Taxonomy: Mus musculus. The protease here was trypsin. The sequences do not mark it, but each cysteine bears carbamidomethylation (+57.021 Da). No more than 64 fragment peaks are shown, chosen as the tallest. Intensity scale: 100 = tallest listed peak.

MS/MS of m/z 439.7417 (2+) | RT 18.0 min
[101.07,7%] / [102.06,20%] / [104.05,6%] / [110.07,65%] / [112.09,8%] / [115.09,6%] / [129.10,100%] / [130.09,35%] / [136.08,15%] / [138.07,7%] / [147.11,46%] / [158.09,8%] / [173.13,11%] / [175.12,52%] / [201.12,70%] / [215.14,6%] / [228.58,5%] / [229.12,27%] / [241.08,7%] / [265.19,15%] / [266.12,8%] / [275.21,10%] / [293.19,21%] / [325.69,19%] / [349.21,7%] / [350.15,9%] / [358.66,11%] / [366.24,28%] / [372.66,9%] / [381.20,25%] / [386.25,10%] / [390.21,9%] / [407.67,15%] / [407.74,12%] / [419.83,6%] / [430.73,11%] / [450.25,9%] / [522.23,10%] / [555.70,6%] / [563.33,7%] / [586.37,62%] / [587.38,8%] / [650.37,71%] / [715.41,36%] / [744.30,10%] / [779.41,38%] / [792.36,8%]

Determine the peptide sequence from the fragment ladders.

The precursor m/z of 439.7417 at charge 2+ translates to a neutral mass of 877.469 Da.

From a start of water plus a proton (19.018), the y ions read from the C-terminal end:
y1 175.12: +156.10 = R
y3 450.25: +275.13 = a gap (could be F + Q, or K + M(+15.99), in either order)
y4 563.33: +113.08 = L/I
y5 650.37: +87.04 = S
y6 779.41: +129.04 = E
Remaining mass between the last y ion and MH+: 99.07 = V

So far the sequence reads VESL[275.13]R, with masses in place of the unread parts. I and L are not distinguished.

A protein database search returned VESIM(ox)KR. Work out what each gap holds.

275.13: M(ox)K, 275.130 by calculation
The peptide's calculated mass is 877.469 Da.

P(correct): 99%
Assignments: imm. E = 102.06, imm. M = 104.05, imm. R-NH3 = 112.09, y1-NH3 = 158.09, y1 = 175.12, a2 = 201.12, b2 = 229.12, y5++ = 325.69, y6-H2O++ = 381.20, y3-CH4SO = 386.25, y6++ = 390.21, prec-CH4SO++ = 407.74, prec-H2O++ = 430.73, y3 = 450.25, y4 = 563.33, y5-CH4SO = 586.37, y5 = 650.37, y6-CH4SO = 715.41, y6 = 779.41